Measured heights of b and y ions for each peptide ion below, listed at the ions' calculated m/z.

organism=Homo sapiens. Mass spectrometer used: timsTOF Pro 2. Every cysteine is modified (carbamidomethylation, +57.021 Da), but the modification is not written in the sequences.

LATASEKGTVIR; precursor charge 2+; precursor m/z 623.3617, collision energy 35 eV
[286.176, 48] b3,
[288.203, 71] y2,
[357.213, 58] b4,
[444.245, 67] b5,
[545.341, 66] y5,
[573.288, 62] b6,
[673.436, 100] y6,
[802.478, 30] y7,
[889.510, 59] y8,
[958.520, 47] b10,
[960.547, 69] y9,
[1061.595, 51] y10,
[1132.632, 42] y11

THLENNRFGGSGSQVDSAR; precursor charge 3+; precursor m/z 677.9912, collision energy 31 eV
[352.198, 88] b3,
[448.215, 38] y4,
[481.241, 32] b4,
[506.752, 37] b8^2+,
[547.283, 49] y5,
[563.773, 90] b10^2+,
[595.283, 32] b5,
[662.324, 100] y13^2+,
[679.316, 59] b13^2+,
[776.367, 51] y15^2+,
[819.396, 51] y8,
[840.888, 49] y16^2+,
[897.430, 62] y17^2+,
[1012.496, 46] b8,
[1020.470, 40] y11,
[1167.539, 38] y12,
[1323.640, 32] y13

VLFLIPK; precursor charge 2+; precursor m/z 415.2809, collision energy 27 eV
[213.160, 29] b2,
[244.166, 25] y2,
[357.250, 31] y3,
[360.228, 20] b3,
[470.334, 18] y4,
[473.312, 10] b4,
[617.402, 100] y5,
[730.486, 30] y6

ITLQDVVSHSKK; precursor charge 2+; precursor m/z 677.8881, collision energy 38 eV
[215.139, 20] b2,
[362.240, 60] y3,
[456.282, 50] b4,
[499.299, 54] y4,
[571.309, 70] b5,
[586.331, 54] y5,
[670.377, 7] b6,
[685.399, 78] y6,
[769.445, 50] b7,
[784.468, 66] y7,
[899.495, 100] y8,
[1027.553, 58] y9,
[1080.568, 34] b10,
[1140.637, 63] y10,
[1208.663, 33] b11,
[1241.685, 55] y11

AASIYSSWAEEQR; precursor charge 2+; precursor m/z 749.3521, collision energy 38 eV
[230.114, 35] b3,
[343.198, 58] b4,
[432.220, 31] y3,
[506.261, 35] b5,
[561.263, 98] y4,
[632.300, 55] y5,
[680.325, 37] b7,
[818.379, 52] y6,
[866.404, 48] b8,
[905.411, 100] y7,
[937.441, 15] b9,
[992.443, 98] y8,
[1155.506, 34] y9,
[1268.591, 39] y10,
[1355.623, 83] y11,
[1426.660, 16] y12

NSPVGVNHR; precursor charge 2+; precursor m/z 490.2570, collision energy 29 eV
[299.135, 28] b3,
[312.178, 18] y2,
[398.203, 17] b4,
[426.221, 19] y3,
[525.289, 37] y4,
[582.311, 100] y5,
[681.379, 54] y6,
[778.432, 74] y7,
[865.464, 21] y8

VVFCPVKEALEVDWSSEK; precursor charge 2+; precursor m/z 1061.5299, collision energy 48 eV
[346.213, 46] b3,
[603.296, 24] b5,
[636.299, 100] y5,
[702.364, 87] b6,
[751.326, 56] y6,
[830.459, 76] b7,
[979.437, 57] y8,
[1030.539, 59] b9,
[1292.600, 74] y11,
[1371.734, 19] b12

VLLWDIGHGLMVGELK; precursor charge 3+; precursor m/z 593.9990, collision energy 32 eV
[492.271, 61] y9^2+,
[727.877, 100] y13^2+,
[789.454, 56] y7,
[797.456, 30] b7,
[846.475, 60] y8,
[1268.667, 9] y12

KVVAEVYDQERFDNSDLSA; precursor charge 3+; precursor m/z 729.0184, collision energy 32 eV
[405.198, 23] y4,
[452.742, 36] b8^2+,
[527.319, 21] b5,
[581.293, 43] b10^2+,
[626.387, 49] b6,
[659.344, 54] b11^2+,
[732.878, 37] b12^2+,
[789.451, 44] b7,
[847.413, 29] b14^2+,
[890.929, 60] b15^2+,
[948.442, 69] b16^2+,
[1004.984, 100] b17^2+,
[1048.500, 53] b18^2+